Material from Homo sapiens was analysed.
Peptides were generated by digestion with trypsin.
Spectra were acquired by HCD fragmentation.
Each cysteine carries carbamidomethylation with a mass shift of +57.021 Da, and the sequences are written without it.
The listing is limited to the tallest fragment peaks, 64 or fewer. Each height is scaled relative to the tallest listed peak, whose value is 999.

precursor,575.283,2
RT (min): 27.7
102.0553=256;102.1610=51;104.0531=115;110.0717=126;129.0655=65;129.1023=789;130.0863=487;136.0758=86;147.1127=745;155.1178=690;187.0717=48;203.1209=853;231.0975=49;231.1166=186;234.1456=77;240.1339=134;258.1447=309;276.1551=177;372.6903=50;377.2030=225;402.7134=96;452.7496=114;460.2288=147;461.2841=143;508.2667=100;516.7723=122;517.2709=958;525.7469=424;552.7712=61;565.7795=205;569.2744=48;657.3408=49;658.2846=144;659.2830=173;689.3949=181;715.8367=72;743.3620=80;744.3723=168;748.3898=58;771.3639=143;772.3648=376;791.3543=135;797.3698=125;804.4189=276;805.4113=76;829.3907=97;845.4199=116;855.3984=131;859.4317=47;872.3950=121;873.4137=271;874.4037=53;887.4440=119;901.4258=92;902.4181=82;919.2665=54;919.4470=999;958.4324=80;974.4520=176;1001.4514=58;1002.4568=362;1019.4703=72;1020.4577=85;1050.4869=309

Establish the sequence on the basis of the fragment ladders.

At charge 2+, a precursor m/z of 575.283 gives a neutral mass of 1148.551 Da.

The y series goes from the C-terminus, and its starting value is water plus a proton (19.018):
y1 147.1127: +128.0949 = K
y2 234.1456: +87.0329 = S
y4 461.2841: +227.1385 = a gap consistent with A + R, or L/I + N, or Q + V
y6 689.3949: +228.1108 = a gap consistent with D + L/I, or E + V, or M + P
y7 804.4189: +115.0240 = D
y8 919.4470: +115.0281 = D
y9 1050.4869: +131.0399 = M
Interval from the last y ion to the full peptide (MH+): 99.07 = V

Sequence with mass gaps: VMDD<gap 228.1108><gap 227.1385>SK.

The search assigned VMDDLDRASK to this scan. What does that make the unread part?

LD weighs 228.111, for the gap of 228.1108.
RA weighs 227.138, for the gap of 227.1385.
The whole peptide comes to 1148.550 Da, against 1148.551 measured.

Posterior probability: 99%
Marked peaks: 919.4470 -> y8+, 203.1209 -> a2+, 129.1023 -> y1-H2O+, 147.1127 -> y1+, 130.0863 -> y1-NH3+, 525.7469 -> y9++, 1050.4869 -> y9+, 804.4189 -> y7+, 231.1166 -> b2+, 689.3949 -> y6+, 460.2288 -> y8++, 461.2841 -> y4+, 104.0531 -> imm(M), 402.7134 -> y7++, 901.4258 -> y8-H2O+, 902.4181 -> y8-NH3+, 234.1456 -> y2+